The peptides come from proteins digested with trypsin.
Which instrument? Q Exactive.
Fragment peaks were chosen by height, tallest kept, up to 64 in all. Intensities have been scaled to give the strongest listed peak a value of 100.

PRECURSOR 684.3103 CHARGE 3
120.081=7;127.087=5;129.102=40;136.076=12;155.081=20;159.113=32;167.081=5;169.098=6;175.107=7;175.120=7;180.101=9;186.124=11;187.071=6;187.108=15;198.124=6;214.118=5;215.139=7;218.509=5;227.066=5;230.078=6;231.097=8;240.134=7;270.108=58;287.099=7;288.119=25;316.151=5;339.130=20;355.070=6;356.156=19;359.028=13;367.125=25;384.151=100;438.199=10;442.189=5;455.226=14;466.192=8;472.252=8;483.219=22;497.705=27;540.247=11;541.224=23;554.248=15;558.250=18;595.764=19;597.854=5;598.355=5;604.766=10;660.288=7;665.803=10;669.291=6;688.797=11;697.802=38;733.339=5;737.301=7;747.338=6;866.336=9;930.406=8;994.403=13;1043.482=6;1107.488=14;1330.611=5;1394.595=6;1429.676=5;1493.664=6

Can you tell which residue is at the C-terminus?
It is glycine (G).

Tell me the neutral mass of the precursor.
The calculation (m/z − 1.00728) × 3 returns 2049.909 Da.

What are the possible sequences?
SVEM[Oxidation]HHEQLTEGVPGDNVG (0.95)

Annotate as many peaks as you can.
159.113	a2
169.098	b2-H2O
175.107	y2
187.108	b2
270.108	int(PGD)
287.099	int(GDN)
288.119	int(TEG)
316.151	b3
384.151	int(PGDN)
483.219	int(PGDNV)
497.705	b8²⁺
541.224	y6-NH3
554.248	b9²⁺
558.250	y6
595.764	b10-H2O²⁺
604.766	b10²⁺
660.288	b11-H2O²⁺
669.291	b11²⁺
688.797	b12-H2O²⁺
697.802	b12²⁺
737.301	b6
747.338	b13²⁺
866.336	b7
930.406	b8-CH4SO
994.403	b8
1043.482	b9-CH4SO
1107.488	b9
1394.595	b12
1429.676	b13-CH4SO
1493.664	b13

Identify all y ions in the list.
y2 and y6.

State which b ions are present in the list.
b2, b3, b6, b7, b8, b9, b10, b11, b12 and b13.

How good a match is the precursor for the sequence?
Referenced to the computed m/z of 684.3093, the error is +1.4 ppm.

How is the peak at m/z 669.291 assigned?
At m/z 669.291: b11²⁺, corresponding to the first 11 residues (SVEMHHEQLTE), charge 2+.